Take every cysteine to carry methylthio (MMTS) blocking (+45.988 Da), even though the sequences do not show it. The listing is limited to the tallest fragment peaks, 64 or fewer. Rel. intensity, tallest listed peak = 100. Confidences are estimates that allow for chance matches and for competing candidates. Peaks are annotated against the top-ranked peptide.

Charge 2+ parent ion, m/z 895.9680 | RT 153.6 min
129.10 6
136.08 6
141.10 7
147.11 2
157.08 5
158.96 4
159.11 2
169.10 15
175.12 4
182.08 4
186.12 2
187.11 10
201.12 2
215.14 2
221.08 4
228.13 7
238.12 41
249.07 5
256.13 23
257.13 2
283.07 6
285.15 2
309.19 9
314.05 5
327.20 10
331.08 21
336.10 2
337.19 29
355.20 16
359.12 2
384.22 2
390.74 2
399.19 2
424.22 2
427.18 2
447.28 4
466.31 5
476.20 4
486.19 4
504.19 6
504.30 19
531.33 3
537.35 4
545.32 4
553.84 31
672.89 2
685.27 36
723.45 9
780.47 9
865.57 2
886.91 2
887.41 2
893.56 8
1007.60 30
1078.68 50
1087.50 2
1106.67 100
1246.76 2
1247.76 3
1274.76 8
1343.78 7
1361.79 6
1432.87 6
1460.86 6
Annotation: 182.08 [y1], 331.08 [y2], 685.27 [y6], 466.31 [b4], 537.35 [b5], 723.45 [b7], 780.47 [b8], 390.74 [b8++], 893.56 [b9], 447.28 [b9++], 1007.60 [b10], 504.30 [b10++], 1106.67 [b11], 553.84 [b11++], 1274.76 [b13], 1361.79 [b14], 1460.86 [b15], 545.32 [b11-NH3++], 1343.78 [b14-H2O], 672.89 [b14-NH3++], 865.57 [a9], 1078.68 [a11], 1246.76 [a13], 1432.87 [a15], 141.10 [PA-CO internal], 159.11 [SV-CO internal], 169.10 [PA internal], 187.11 [SV internal], 221.08 [VC-CO internal], 228.13 [LN internal], 238.12 [PAS-H2O internal], 249.07 [VC internal], 256.13 [PAS internal], 285.15 [GLN internal], 327.20 [LNV internal], 336.10 [SVC internal], 355.20 [VPAS internal], 384.22 [VGLN internal], 504.19 [PASVC internal], 136.08 [immonium Y]
Best candidate: RPLVASVGLNVPASVCY, 0.99
PTMs: only the fixed ones
Elemental formula: C79H131N21O22S2
Mass error: -0.3 ppm
Share of listed intensity explained: 84%
Cleavages seen: 11 of 16
Observed mass: 1789.921 Da
Order not shown by the fragments: R1-V4, S6-V7, P12-A13

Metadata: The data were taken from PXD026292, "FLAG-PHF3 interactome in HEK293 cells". The sample was sourced from Homo sapiens. Experimental condition: strain: HEK293T; material: cells (anti-FLAG immunoprecipitate); time: 48 h after transfection. Enzyme: trypsin. Acquired on Q Exactive with HCD.